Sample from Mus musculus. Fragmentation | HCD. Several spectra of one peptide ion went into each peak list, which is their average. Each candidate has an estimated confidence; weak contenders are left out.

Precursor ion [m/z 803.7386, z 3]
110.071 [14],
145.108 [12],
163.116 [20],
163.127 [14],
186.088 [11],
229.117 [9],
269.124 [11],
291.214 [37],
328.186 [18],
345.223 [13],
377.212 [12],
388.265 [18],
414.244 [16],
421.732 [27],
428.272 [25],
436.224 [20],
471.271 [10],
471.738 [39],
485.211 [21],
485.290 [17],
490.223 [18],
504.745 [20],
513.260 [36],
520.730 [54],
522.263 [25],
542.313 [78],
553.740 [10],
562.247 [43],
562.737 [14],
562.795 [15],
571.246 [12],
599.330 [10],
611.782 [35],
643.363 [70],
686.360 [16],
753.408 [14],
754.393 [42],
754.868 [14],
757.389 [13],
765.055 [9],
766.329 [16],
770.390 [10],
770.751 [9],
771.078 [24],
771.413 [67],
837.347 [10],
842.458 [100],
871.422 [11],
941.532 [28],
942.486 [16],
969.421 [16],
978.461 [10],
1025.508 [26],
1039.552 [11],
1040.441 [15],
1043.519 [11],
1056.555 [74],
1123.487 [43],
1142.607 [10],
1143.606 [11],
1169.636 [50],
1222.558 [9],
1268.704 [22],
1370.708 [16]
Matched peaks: y1 (291.214), y2 (428.272), y3 (485.290), y4 (542.313), y5 (643.363), y6 (771.413), y7 (842.458), y7^2+ (421.732), y8 (941.532), y8^2+ (471.271), y9 (1056.555), y10 (1169.636), y11 (1268.704), b2 (345.223), b8 (969.421), b9 (1040.441), y6-H2O (753.408), y6-NH3 (754.393), y6-H2O^2+ (377.212), b3-H3PO4 (414.244), b5-H3PO4 (599.330), b6-H3PO4 (686.360), b6-H2O (766.329), b7-H3PO4 (757.389), b7-H2O (837.347), b8-H3PO4 (871.422), b9-H3PO4 (942.486), b10-H3PO4 (1043.519), b10-H2O (1123.487), b11-H3PO4 (1142.607), b11-H2O (1222.558), b13-H3PO4 (1370.708), p-H3PO4^3+ (771.078), int QG (186.088), int LD (229.117), int VLD (328.186), imm(H) (110.071), cleaved tag (145.108), b11-H3PO4 iso1 (1143.606)
Top candidate: [iTRAQ4plex]-SLS[Phospho]QGSANATVLDVAQTGGHK[iTRAQ4plex] (75%); or [iTRAQ4plex]-S[Phospho]LSQGSANATVLDVAQTGGHK[iTRAQ4plex] (25%)
Source protein: Rap guanine nucleotide exchange factor 2 (Rapgef2, Q8CHG7)
Position in protein: 933-953
Protein's organism: Mus musculus